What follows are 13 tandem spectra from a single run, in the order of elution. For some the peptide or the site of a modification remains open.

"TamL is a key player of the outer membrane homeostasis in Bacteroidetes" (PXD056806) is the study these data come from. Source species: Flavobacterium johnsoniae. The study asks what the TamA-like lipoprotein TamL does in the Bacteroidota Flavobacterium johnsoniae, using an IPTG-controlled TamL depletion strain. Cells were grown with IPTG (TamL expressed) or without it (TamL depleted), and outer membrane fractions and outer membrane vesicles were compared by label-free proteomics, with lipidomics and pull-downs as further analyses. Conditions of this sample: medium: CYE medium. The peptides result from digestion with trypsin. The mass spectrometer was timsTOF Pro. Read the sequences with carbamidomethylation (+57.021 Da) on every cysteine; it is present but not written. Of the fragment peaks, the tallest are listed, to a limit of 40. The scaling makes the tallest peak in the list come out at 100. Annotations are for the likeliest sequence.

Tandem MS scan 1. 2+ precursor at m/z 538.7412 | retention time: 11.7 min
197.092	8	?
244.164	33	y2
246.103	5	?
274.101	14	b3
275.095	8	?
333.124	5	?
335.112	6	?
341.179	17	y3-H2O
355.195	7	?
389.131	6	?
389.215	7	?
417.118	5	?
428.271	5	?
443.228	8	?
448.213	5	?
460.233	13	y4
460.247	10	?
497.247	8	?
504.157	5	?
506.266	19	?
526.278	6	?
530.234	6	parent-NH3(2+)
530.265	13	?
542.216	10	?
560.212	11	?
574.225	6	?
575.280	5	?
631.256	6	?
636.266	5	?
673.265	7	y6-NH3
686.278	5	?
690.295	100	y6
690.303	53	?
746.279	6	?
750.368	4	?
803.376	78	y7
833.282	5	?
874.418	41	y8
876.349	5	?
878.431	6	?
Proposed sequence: SDAIDDTDPK
How sure: 99%
Intensity explained: 54%
From protein: Polysaccharide export protein (Fjoh_0353, A5FN31)
Measured neutral mass: 1075.468 Da

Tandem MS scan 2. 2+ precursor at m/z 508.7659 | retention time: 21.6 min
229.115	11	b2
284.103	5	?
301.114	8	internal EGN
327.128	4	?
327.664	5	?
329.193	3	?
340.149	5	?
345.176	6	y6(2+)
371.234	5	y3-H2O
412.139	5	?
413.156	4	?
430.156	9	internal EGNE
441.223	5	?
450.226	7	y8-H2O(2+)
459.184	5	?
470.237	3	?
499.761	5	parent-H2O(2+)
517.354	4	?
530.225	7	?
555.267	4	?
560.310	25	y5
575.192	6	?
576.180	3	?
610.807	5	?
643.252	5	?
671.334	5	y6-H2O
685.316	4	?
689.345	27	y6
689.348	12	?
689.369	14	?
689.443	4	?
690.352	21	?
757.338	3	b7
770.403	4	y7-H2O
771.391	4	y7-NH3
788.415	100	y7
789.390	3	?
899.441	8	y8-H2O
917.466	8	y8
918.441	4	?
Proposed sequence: VEVEGNELK
How sure: 99%
Intensity explained: 62%
From protein: Putative auto-transporter adhesin, head GIN domain (SAMN05444388_115106, A0A1M5V383)
Measured neutral mass: 1015.517 Da

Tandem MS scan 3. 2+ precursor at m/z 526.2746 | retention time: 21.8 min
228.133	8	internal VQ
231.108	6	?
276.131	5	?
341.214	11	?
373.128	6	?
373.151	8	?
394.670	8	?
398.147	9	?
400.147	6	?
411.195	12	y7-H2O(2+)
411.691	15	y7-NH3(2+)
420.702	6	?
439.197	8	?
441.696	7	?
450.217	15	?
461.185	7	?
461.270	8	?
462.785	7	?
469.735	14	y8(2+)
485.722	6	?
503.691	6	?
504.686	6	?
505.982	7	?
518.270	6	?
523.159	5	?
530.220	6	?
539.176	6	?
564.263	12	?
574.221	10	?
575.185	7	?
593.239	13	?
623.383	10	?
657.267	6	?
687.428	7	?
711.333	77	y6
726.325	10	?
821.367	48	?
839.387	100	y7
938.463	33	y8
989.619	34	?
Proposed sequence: IVQSYDQAK
How sure: 90%
Intensity explained: 45%
From protein: ABC transporter substrate-binding protein (BKM63_01795, A0A1J7BZB3)
Measured neutral mass: 1050.535 Da

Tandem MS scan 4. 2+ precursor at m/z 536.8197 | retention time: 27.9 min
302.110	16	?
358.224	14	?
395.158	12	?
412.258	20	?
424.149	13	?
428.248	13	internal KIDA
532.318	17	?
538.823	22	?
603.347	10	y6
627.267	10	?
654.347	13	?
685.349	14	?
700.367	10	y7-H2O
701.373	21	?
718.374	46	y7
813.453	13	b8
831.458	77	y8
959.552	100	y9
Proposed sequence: IKIDAASNLK
How sure: 99%
Intensity explained: 61%
From protein: protein-tyrosine-phosphatase (SAMN05444388_102574, A0A1M5JK53)
Measured neutral mass: 1071.625 Da

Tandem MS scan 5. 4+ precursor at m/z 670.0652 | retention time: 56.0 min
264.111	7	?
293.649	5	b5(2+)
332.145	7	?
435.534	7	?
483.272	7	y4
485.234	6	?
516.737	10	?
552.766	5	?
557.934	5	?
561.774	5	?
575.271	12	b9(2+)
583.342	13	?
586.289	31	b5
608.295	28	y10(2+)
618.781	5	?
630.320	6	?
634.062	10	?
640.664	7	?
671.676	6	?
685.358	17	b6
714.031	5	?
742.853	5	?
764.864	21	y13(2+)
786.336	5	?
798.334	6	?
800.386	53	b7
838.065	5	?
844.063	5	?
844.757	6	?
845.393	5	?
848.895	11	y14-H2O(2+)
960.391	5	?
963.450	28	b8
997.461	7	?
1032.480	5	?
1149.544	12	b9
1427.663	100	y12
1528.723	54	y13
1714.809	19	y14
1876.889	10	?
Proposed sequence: RSNVEVDYWTPDNRDAEFPNPR
How sure: 90%
Intensity explained: 70%
From protein: TonB-linked outer membrane protein, SusC/RagA family (SAMN05444388_11739, A0A1M5VFT2)
Measured neutral mass: 2676.232 Da

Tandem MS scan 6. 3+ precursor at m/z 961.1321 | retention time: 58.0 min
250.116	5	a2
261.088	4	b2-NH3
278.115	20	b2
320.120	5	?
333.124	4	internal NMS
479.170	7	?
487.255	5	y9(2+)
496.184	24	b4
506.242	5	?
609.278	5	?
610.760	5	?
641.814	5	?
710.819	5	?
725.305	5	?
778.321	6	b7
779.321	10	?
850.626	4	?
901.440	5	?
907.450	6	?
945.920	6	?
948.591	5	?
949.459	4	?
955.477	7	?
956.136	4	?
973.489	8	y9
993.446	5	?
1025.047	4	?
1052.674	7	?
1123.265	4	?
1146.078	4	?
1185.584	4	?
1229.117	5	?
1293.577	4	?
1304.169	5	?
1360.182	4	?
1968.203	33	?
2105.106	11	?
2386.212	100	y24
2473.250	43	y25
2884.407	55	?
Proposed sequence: YNMSPGQGTEATISVTGTLPNGDKVTDK
How sure: 60%
Measured neutral mass: 2880.374 Da

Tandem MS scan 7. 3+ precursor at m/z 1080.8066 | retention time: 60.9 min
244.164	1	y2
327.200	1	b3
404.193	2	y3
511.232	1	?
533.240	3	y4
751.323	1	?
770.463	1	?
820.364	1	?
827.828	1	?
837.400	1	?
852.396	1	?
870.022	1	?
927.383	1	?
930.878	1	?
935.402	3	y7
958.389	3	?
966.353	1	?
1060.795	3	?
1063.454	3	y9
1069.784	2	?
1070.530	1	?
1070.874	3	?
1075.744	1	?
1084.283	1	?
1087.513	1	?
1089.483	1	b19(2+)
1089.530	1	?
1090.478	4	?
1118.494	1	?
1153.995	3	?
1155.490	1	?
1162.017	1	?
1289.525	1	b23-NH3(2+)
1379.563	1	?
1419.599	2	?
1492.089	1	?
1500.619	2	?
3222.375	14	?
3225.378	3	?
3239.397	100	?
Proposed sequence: VLNMVHQM(+15.99)DLEGFGNCTNTGACEIECPK
How sure: 35%
Not ruled out: VLNM(+15.99)VHQMDLEGFGNCTNTGACEIECPK (prob. 25%)
Measured neutral mass: 3239.398 Da

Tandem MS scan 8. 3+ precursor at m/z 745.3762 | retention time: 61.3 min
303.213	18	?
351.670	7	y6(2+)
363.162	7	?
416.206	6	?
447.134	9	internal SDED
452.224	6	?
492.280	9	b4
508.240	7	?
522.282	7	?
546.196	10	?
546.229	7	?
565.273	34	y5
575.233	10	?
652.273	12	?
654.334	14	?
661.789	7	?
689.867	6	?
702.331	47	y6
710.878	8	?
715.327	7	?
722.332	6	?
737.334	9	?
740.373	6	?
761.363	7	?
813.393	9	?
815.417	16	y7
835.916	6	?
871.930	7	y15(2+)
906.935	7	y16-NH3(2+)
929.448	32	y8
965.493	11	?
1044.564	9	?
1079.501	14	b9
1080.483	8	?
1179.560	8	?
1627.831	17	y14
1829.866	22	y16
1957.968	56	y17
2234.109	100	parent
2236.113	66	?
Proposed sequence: YLKSDEDVEILNIHGEGFR
How sure: 99%
Intensity explained: 58%
From protein: DNA-binding response regulator, OmpR family, contains REC and winged-helix (WHTH) domain (SAMN05444388_104116, A0A1M5MBT7)
Measured neutral mass: 2233.107 Da

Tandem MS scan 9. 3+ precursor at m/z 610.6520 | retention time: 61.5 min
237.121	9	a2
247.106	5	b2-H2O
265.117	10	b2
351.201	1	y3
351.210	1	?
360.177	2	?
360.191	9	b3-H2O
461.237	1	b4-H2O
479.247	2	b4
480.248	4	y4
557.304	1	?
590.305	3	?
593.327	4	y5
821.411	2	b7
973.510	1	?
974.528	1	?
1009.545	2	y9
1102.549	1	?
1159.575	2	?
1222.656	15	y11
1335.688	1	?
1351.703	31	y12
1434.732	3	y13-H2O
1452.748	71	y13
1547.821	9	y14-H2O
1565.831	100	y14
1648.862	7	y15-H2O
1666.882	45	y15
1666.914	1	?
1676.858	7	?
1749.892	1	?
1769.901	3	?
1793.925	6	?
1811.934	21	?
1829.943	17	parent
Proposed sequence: YTLTEGRPYGVIEGFK
How sure: 99%
Intensity explained: 86%
From protein: TonB-linked outer membrane protein, SusC/RagA family (SAMN05444388_10228, A0A1M5IBV6)
Measured neutral mass: 1828.934 Da

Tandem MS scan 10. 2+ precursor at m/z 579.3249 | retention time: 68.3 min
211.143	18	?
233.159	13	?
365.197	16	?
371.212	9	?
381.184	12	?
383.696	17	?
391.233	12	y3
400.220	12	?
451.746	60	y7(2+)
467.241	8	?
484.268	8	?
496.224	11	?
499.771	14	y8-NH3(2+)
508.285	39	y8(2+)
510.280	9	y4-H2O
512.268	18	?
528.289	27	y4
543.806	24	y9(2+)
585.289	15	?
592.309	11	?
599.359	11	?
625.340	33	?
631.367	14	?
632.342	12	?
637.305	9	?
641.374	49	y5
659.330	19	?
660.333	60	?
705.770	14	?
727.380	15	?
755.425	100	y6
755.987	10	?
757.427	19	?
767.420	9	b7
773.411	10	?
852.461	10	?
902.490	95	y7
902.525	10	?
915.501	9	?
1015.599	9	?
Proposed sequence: AALFNIHFPK
How sure: 70%
Not ruled out: AAIFNIHFPK (prob. 25%)
Measured neutral mass: 1156.635 Da

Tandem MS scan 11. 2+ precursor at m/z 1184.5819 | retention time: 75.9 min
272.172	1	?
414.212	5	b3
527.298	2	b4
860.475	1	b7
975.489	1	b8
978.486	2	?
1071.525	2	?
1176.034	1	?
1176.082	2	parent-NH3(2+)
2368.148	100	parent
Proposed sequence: NLWIYGLDDNDVFEVKGDQK
How sure: 60%
Measured neutral mass: 2367.149 Da

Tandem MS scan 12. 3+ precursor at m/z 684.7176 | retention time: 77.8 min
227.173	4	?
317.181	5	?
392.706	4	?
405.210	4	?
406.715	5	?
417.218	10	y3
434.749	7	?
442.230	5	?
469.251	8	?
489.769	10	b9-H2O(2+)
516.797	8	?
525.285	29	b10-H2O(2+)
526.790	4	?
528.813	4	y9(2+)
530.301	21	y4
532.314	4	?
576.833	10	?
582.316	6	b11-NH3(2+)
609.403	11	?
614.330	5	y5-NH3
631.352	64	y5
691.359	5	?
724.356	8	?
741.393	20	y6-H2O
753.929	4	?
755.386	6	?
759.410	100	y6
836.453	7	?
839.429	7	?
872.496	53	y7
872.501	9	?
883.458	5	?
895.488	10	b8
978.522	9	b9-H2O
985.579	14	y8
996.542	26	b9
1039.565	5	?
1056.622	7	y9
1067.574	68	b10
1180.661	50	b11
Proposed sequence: ALQDKEPLTALLQTLQNR
How sure: 90%
Intensity explained: 79%
From protein: Dihydroorotate dehydrogenase (quinone) (pyrD, A5FHT2)
Measured neutral mass: 2051.131 Da

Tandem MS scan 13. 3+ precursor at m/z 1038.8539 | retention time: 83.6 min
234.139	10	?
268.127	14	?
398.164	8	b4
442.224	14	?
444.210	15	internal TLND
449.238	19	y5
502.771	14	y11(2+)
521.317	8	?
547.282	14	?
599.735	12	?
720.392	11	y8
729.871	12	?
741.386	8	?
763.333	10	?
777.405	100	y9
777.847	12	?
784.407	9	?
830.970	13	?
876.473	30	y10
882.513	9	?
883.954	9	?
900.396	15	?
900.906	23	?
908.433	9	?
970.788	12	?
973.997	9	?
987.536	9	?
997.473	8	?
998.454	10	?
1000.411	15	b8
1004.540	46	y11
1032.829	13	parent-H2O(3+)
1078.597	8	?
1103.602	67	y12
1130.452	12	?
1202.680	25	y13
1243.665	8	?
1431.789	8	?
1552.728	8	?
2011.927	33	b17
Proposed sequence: NPGEYEYFENLTLNDLVVQVGGLTGSASK
How sure: 90%
Intensity explained: 58%
From protein: Polysaccharide export protein (Fjoh_0353, A5FN31)
Measured neutral mass: 3113.540 Da